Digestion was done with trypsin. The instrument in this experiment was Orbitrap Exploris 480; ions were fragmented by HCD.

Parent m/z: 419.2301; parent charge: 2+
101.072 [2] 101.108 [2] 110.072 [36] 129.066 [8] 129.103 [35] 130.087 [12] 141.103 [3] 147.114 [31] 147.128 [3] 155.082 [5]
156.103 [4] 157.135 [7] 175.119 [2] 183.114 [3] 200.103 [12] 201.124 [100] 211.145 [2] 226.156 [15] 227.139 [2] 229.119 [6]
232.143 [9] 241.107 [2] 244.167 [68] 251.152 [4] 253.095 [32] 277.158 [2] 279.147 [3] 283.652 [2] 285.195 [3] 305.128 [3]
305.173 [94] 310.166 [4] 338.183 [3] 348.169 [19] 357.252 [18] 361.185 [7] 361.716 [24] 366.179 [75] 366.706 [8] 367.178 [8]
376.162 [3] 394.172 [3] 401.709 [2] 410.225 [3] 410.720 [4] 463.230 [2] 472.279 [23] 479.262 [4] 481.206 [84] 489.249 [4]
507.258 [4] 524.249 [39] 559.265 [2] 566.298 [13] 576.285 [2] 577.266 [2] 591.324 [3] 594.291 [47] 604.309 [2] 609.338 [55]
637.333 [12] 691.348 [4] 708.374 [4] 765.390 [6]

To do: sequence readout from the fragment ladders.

A neutral mass of 836.446 Da follows from the precursor at m/z 419.2301 with charge 2+.

Reading the y ions from the C-terminus, with water plus a proton (19.018) as the start:
y1 147.114: +128.096 = K
y2 244.167: +97.053 = P
y3 357.252: +113.085 = L/I
y4 472.279: +115.027 = D
y5 609.338: +137.059 = H
Delta (MH+ - last y): 228.11 = maybe D + L/I, or E + V; order not shown

b series, N-terminal end first, starting from the mass of a proton (1.007):
b2 229.119: +228.112 = maybe D + L/I, or E + V, or M + P; order not shown
b3 366.179: +137.060 = H
b4 481.206: +115.027 = D
b5 594.291: +113.085 = L/I
b6 691.348: +97.057 = P
Last b ion to MH+ minus water: 128.09 = K

Result: [gap 228.112]HDLPK, incomplete where a mass is shown. Read L as L or I.

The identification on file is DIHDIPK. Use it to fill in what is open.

DI accounts for the 228.112 gap (calc. 228.111).
The peptide's calculated mass is 836.439 Da.

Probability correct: 0.99
Identified fragments: 147.11 = y1, 244.17 = y2, 357.25 = y3, 472.28 = y4, 609.34 = y5, 305.17 = y5^2, 361.72 = y6^2, 229.12 = b2, 366.18 = b3, 481.21 = b4, 241.11 = b4^2, 594.29 = b5, 691.35 = b6, 129.10 = y1-H2O, 130.09 = y1-NH3, 226.16 = y2-H2O, 227.14 = y2-NH3, 591.32 = y5-H2O, 348.17 = b3-H2O, 576.29 = b5-H2O, 201.12 = a2, 338.18 = a3, 566.30 = a5, 410.23 = p-H2O^2, 410.72 = p-NH3^2, 211.15 = int IP, 251.15 = int IH, 253.10 = int HD, 463.23 = int HDIP, 479.26 = int IHDI, 101.11 = immonium K, 110.07 = immonium H
Probable second peptide in the scan: AGAIYEGR (2+), giving 129.07 = b2, 175.12 = y1, 200.10 = b3, 232.14 = y2, 361.19 = y3, 524.25 = y4, 637.33 = y5, 708.37 = y6, 765.39 = y7